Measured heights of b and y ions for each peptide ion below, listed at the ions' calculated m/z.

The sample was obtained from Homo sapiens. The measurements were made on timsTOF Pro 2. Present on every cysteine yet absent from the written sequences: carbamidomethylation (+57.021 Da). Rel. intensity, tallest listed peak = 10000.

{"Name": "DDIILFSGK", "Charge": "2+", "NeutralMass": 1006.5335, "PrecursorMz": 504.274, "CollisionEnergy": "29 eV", "msms": [[291.166,2793,"y3"],[438.235,4480,"y4"],[457.229,3896,"b4"],[551.319,10000,"y5"],[664.403,5063,"y6"],[777.487,3311,"y7"]]}

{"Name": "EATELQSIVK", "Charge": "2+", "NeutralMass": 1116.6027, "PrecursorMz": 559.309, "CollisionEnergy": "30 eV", "msms": [[246.181,3350,"y2"],[359.265,5801,"y3"],[446.297,5000,"y4"],[544.261,566,"b5"],[574.356,10000,"y5"],[672.320,2595,"b6"],[687.440,6982,"y6"],[759.352,566,"b7"],[816.483,4009,"y7"],[872.436,1038,"b8"],[917.530,6182,"y8"],[988.567,3491,"y9"]]}

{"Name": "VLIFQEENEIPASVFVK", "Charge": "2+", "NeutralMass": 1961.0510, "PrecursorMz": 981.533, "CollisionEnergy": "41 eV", "msms": [[326.244,1628,"b3"],[393.250,8062,"y3"],[473.312,2015,"b4"],[492.318,5503,"y4"],[579.350,3411,"y5"],[730.413,3643,"b6"],[747.440,10000,"y7"],[859.456,853,"b7"],[860.524,4807,"y8"],[973.499,3411,"b8"],[1102.542,2559,"b9"],[1215.626,775,"b10"],[1232.652,4031,"y11"],[1312.678,3877,"b11"],[1361.695,3953,"y12"],[1636.822,3179,"y14"]]}

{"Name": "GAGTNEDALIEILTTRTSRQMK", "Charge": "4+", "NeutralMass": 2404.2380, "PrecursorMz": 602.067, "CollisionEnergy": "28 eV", "msms": [[554.798,7339,"y9++"],[611.340,10000,"y10++"],[645.247,4893,"b7"],[667.882,7236,"y11++"],[716.285,2340,"b8"],[732.404,8511,"y12++"],[788.946,3298,"y13++"],[829.369,4788,"b9"],[845.488,7236,"y14++"],[881.006,3298,"y15++"],[938.520,8086,"y16++"],[942.453,3723,"b10"],[1003.041,4468,"y17++"],[1071.495,2766,"b11"]]}

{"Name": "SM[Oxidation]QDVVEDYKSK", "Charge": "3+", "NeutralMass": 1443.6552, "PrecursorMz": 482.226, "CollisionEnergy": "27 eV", "msms": [[362.240,5171,"y3"],[434.724,9482,"y7++"],[478.160,9741,"b4"],[484.258,9741,"y8++"],[525.303,5347,"y4"],[541.772,5518,"y9++"],[577.229,8877,"b5"],[605.801,6035,"y10++"],[640.330,4741,"y5"],[676.297,5776,"b6"],[679.319,6636,"y11++"],[769.373,10000,"y6"],[868.441,6812,"y7"],[1082.536,5947,"y9"]]}

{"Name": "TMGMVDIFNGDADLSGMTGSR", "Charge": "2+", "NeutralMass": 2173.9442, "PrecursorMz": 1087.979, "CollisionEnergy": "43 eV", "msms": [[319.172,3635,"y3"],[420.220,2856,"y4"],[421.157,4675,"b4"],[520.226,10000,"b5"],[608.282,6235,"y6"],[635.253,1559,"b6"],[695.314,5063,"y7"],[748.337,8184,"b7"],[808.398,4934,"y8"],[895.405,5845,"b8"],[994.462,1428,"y10"],[1109.489,3506,"y11"],[1166.511,6235,"y12"],[1181.497,7402,"b11"],[1252.534,2208,"b12"],[1280.554,4805,"y13"],[1427.622,1428,"y14"],[1655.733,2986,"y16"]]}

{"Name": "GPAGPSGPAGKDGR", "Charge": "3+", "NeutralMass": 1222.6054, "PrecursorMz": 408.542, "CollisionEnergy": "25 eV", "msms": [[232.140,2173,"y2"],[283.140,2207,"b4"],[347.167,5415,"y3"],[350.690,5654,"y7++"],[379.201,2585,"y8++"],[422.717,4448,"y9++"],[439.230,1138,"b11++"],[467.225,3723,"b6"],[471.244,9448,"y10++"],[475.262,6929,"y4"],[499.754,5967,"y11++"],[524.246,2000,"b7"],[525.254,2000,"b13++"],[532.284,5688,"y5"],[535.273,10000,"y12++"],[583.799,2551,"y13++"],[603.321,3862,"y6"],[692.336,1552,"b9"],[700.374,6206,"y7"],[749.358,724,"b10"],[757.395,6895,"y8"],[844.427,9067,"y9"],[941.480,1345,"y10"],[998.501,2137,"y11"]]}

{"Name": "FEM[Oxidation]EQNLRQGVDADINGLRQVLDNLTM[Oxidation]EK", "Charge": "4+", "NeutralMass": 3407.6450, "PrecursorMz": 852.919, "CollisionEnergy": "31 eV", "msms": [[553.196,3223,"b4"],[637.323,2888,"y5"],[674.819,10000,"b11++"],[732.333,7554,"b12++"],[823.930,5776,"y14++"],[866.392,4778,"y7"],[937.986,6445,"y16++"],[1031.018,3223,"y18++"]]}

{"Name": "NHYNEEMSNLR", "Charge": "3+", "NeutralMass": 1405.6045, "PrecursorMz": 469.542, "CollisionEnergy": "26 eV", "msms": [[252.109,677,"b2"],[402.246,3525,"y3"],[415.172,1129,"b3"],[489.278,10000,"y4"],[529.215,2539,"b4"],[620.318,8545,"y5"],[646.788,1143,"y10++"],[658.258,3201,"b5"],[749.361,1721,"y6"],[787.301,3992,"b6"],[878.404,945,"y7"],[918.341,917,"b7"]]}

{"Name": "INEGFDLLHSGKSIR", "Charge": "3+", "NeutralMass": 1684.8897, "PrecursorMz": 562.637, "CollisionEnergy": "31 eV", "msms": [[288.203,2059,"y2"],[324.195,4766,"y6++"],[357.177,5234,"b3"],[375.235,4353,"y3"],[392.725,5293,"y7++"],[449.267,3765,"y8++"],[503.330,3940,"y4"],[505.809,4766,"y9++"],[560.352,4412,"y5"],[563.322,5825,"y10++"],[563.780,8472,"b10++"],[636.857,4941,"y11++"],[647.383,9766,"y6"],[665.367,10000,"y12++"],[676.294,1412,"b6"],[729.889,7764,"y13++"],[756.396,2177,"b14++"],[784.442,8296,"y7"],[786.910,7295,"y14++"],[789.378,2471,"b7"],[897.526,6294,"y8"],[1010.611,2471,"y9"],[1125.637,2825,"y10"],[1272.706,1705,"y11"]]}

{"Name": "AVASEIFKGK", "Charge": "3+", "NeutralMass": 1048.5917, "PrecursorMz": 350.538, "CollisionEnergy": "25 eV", "msms": [[332.229,8423,"y3"],[479.298,10000,"y4"],[592.382,5366,"y5"],[721.424,8525,"y6"],[808.456,5581,"y7"],[879.493,2632,"y8"]]}

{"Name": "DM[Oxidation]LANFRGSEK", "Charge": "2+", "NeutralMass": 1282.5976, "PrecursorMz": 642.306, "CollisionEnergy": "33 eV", "msms": [[263.070,10000,"b2"],[363.187,6045,"y3"],[376.154,9121,"b3"],[447.191,5054,"b4"],[561.234,7910,"b5"],[576.310,9341,"y5"],[723.378,4614,"y6"],[837.421,6152,"y7"],[908.458,9009,"y8"],[1008.457,5933,"b9"],[1021.543,7583,"y9"],[1137.499,4395,"b10"]]}

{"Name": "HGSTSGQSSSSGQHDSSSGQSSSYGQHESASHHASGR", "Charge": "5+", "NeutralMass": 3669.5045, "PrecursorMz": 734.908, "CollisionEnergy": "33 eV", "msms": [[328.143,10000,"b7++"],[383.167,4014,"b4"],[390.210,5444,"y4"],[527.268,5103,"y5"],[655.279,3401,"b7"],[663.277,4490,"b14++"],[664.327,4150,"y6"],[680.809,5034,"y13++"],[720.790,6191,"b15++"],[762.340,4353,"y14++"],[764.306,3743,"b16++"],[805.856,5713,"y15++"],[849.372,5376,"y16++"],[851.338,8027,"b18++"],[879.849,3606,"b19++"],[892.888,6870,"y17++"],[909.429,5239,"y9"],[956.918,3469,"y18++"],[987.394,5576,"b21++"],[1003.408,3538,"b11"],[1173.490,2177,"y23++"],[1175.530,3469,"y11"],[1184.469,4897,"b25++"]]}